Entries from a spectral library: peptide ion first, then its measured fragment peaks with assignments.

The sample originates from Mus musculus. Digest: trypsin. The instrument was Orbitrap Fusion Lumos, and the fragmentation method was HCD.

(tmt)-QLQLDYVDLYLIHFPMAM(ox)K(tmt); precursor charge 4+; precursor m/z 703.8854
1) 120.081 (3) <F immonium>
2) 136.075 (43) <Y immonium>
3) 178.201 (13)
4) 178.207 (2)
5) 201.123 (5) <int(LD-CO)>
6) 223.155 (2) <int(IH-CO)>
7) 229.118 (9) <int(LD)>
8) 230.170 (9) <whole tag>
9) 235.144 (3)
10) 249.160 (4) <int(LY-CO)>
11) 251.102 (6) <int(DY-CO)>
12) 251.150 (6) <int(IH)>
13) 257.139 (8) <int(HF-CO)>
14) 277.154 (6) <int(LY)>
15) 279.098 (3) <int(DY)>
16) 285.134 (10) <int(HF)>
17) 300.189 (5)
18) 330.233 (3) <a1+>
19) 358.229 (21) <b1+>
20) 364.234 (7) <int(LIH)>
21) 376.276 (12) <y1+>
22) 378.166 (4) <int(DYV)>
23) 390.239 (2) <int(LYL)>
24) 392.181 (13) <int(LDY)>
25) 398.219 (7) <int(IHF)>
26) 443.318 (3) <a2+>
27) 459.313 (7) <y2-CH4SO+>
28) 471.313 (25) <b2+>
29) 485.259 (4) <y6++>
30) 488.340 (7)
31) 505.265 (10) <int(DLYL)>
32) 521.788 (2) <y7-CH4SO++>
33) 523.311 (3) <y2+>
34) 527.297 (3) <int(YLIH)>
35) 530.350 (8) <y3-CH4SO+>
36) 553.788 (6) <y7++>
37) 571.376 (5) <a3+>
38) 594.348 (6) <y3+>
39) 599.371 (43) <b3+>
40) 618.349 (2)
41) 646.371 (3)
42) 661.390 (5) <y4-CH4SO+>
43) 674.365 (4)
44) 712.456 (10) <b4+>
45) 748.405 (3) <y10++>
46) 755.409 (4)
47) 757.442 (4)
48) 758.443 (65) <y5-CH4SO+>
49) 810.456 (5) <b5-NH3+>
50) 822.442 (38) <y5+>
51) 826.480 (5)
52) 827.482 (100) <b5+>
53) 830.460 (3) <y12-CH4SO++>
54) 862.459 (2) <y12++>
55) 902.477 (3)
56) 905.511 (24) <y6-CH4SO+>
57) 962.550 (5) <a6+>
58) 969.510 (15) <y6+>
59) 990.545 (25) <b6+>
60) 1042.570 (13) <y7-CH4SO+>
61) 1089.616 (2) <b7+>
62) 1106.568 (5) <y7+>
63) 1155.654 (4) <y8-CH4SO+>
64) 1204.640 (19) <b8+>
Confidence in the match: 99%

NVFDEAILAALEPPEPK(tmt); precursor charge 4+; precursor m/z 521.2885
1) 120.081 (7) <F immonium>
2) 141.102 (3)
3) 157.133 (6) <int(AI-CO)>
4) 169.097 (4)
5) 178.202 (38)
6) 185.128 (6) <int(AI)>
7) 186.123 (25) <a2+>
8) 195.112 (7) <int(PP)>
9) 199.107 (8) <int(EP-CO)>
10) 209.092 (3) <int(EP-H2O)>
11) 211.144 (2)
12) 214.118 (10) <b2+>
13) 227.102 (15) <int(EP)>
14) 230.170 (10) <whole tag>
15) 237.168 (21) <y2++>
16) 240.134 (2)
17) 243.134 (5) <int(LE)>
18) 256.149 (4)
19) 256.165 (7) <int(LAA)>
20) 263.103 (5) <int(FD)>
21) 274.160 (2)
22) 276.134 (2)
23) 296.160 (6) <int(EAI-H2O)>
24) 298.212 (2) <int(AIL)>
25) 306.145 (2) <int(EPP-H2O)>
26) 314.171 (2) <int(EAI)>
27) 316.113 (6) <int(DEA)>
28) 324.155 (15) <int(EPP)>
29) 340.186 (2) <int(LEP)>
30) 350.215 (6) <y4++>
31) 361.187 (3) <b3+>
32) 376.275 (27) <y1+>
33) 385.208 (2) <int(AALE)>
34) 392.145 (5) <int(FDE)>
35) 398.742 (28) <y5++>
36) 429.197 (2) <int(DEAI)>
37) 445.170 (2)
38) 462.281 (2)
39) 463.182 (5) <int(FDEA)>
40) 463.281 (2)
41) 472.326 (2)
42) 473.328 (100) <y2+>
43) 476.214 (2) <b4+>
44) 515.339 (2)
45) 529.225 (2)
46) 576.265 (2)
47) 576.364 (2)
48) 584.360 (8) <y3-H2O+>
49) 602.371 (6) <y3+>
50) 605.256 (3) <b5+>
51) 631.271 (3)
52) 648.303 (2) <a6+>
53) 658.285 (2) <b6-H2O+>
54) 659.267 (6) <b6-NH3+>
55) 663.401 (2)
56) 676.293 (9) <b6+>
57) 699.424 (13) <y4+>
58) 772.353 (3) <b7-NH3+>
59) 789.377 (6) <b7+>
60) 796.476 (13) <y5+>
61) 902.459 (2) <b8+>
62) 907.506 (2) <y6-H2O+>
63) 973.494 (2) <b9+>
64) 1044.530 (2) <b10+>
Confidence in the match: 99%

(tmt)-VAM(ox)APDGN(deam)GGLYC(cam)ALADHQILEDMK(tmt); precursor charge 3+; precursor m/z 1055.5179
1) 120.081 (30)
2) 136.076 (18) <Y immonium>
3) 138.055 (12)
4) 169.097 (20)
5) 175.119 (13)
6) 178.203 (100)
7) 230.170 (87) <whole tag>
8) 248.181 (53)
9) 282.181 (15)
10) 301.207 (14)
11) 301.244 (14) <a1+>
12) 329.239 (17) <b1+>
13) 376.276 (73) <y1+>
14) 400.276 (18) <b2+>
15) 438.266 (15)
16) 445.297 (83)
17) 473.329 (20)
18) 483.313 (14) <b3-CH4SO+>
19) 507.316 (30) <y2+>
20) 536.307 (20)
21) 544.366 (42)
22) 547.311 (13) <b3+>
23) 554.350 (20) <b4-CH4SO+>
24) 618.348 (16) <b4+>
25) 635.374 (12)
26) 673.409 (27)
27) 693.008 (15)
28) 702.011 (26)
29) 702.345 (37)
30) 723.344 (44)
31) 739.707 (13)
32) 751.385 (14) <y4+>
33) 751.708 (13)
34) 761.039 (22)
35) 761.372 (35)
36) 766.430 (16) <b6-CH4SO+>
37) 772.391 (13)
38) 784.441 (12)
39) 801.466 (14)
40) 817.068 (14)
41) 817.404 (27)
42) 818.941 (14)
43) 864.470 (47) <y5+>
44) 916.493 (23)
45) 927.456 (16)
46) 938.478 (16) <b8-CH4SO+>
47) 977.555 (31) <y6+>
48) 1007.505 (12)
49) 1026.524 (16)
50) 1045.536 (33)
51) 1052.513 (67)
52) 1084.512 (32)
53) 1085.013 (48)
54) 1105.612 (20) <y7+>
55) 1109.055 (24)
56) 1116.519 (22) <b10+>
57) 1141.054 (14)
58) 1141.555 (33)
59) 1155.567 (20)
60) 1193.600 (16)
61) 1225.599 (20)
62) 1229.602 (11) <b11+>
63) 1242.671 (17) <y8+>
64) 1357.697 (13) <y9+>
Confidence in the match: 90%

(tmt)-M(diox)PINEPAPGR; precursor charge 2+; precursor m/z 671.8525
1) 172.108 (4)
2) 172.118 (3)
3) 175.119 (13) <y1+>
4) 175.128 (3)
5) 178.203 (13)
6) 183.149 (10)
7) 187.144 (4)
8) 197.067 (6)
9) 197.128 (4)
10) 215.139 (8)
11) 228.154 (3)
12) 230.170 (19) <whole tag>
13) 244.093 (4)
14) 246.165 (18)
15) 269.161 (5)
16) 312.167 (26) <y3-NH3+>
17) 325.187 (8) <int(PIN)>
18) 329.193 (9) <y3+>
19) 376.276 (9)
20) 393.201 (5) <b1+>
21) 400.230 (3) <y4+>
22) 454.230 (8) <int(PINE)>
23) 466.241 (6)
24) 475.757 (4) <y9++>
25) 480.257 (7) <y5-NH3+>
26) 497.283 (71) <y5+>
27) 539.340 (4)
28) 551.292 (4)
29) 622.319 (4) <int(PINEPA)>
30) 626.326 (6) <y6+>
31) 630.849 (6)
32) 639.854 (77)
33) 650.290 (9)
34) 723.343 (5) <y7-NH3+>
35) 740.369 (22) <y7+>
36) 754.430 (7)
37) 779.332 (11)
38) 782.426 (9)
39) 804.420 (3)
40) 846.429 (5) <b5+>
41) 853.453 (10) <y8+>
42) 875.459 (4)
43) 892.417 (6)
44) 907.463 (6)
45) 922.519 (8)
46) 933.479 (7) <y9-NH3+>
47) 948.490 (22)
48) 950.506 (100) <y9+>
49) 993.464 (7)
50) 1005.511 (3)
51) 1033.542 (12)
52) 1087.553 (4)
53) 1090.563 (6)
54) 1104.580 (39)
55) 1107.590 (38)
56) 1108.587 (39)
57) 1147.585 (4)
58) 1148.597 (16)
59) 1150.604 (14)
60) 1151.601 (15)
61) 1164.591 (6)
62) 1166.598 (5)
63) 1168.579 (5) <b9+>
64) 1172.584 (3)
Confidence in the match: 90%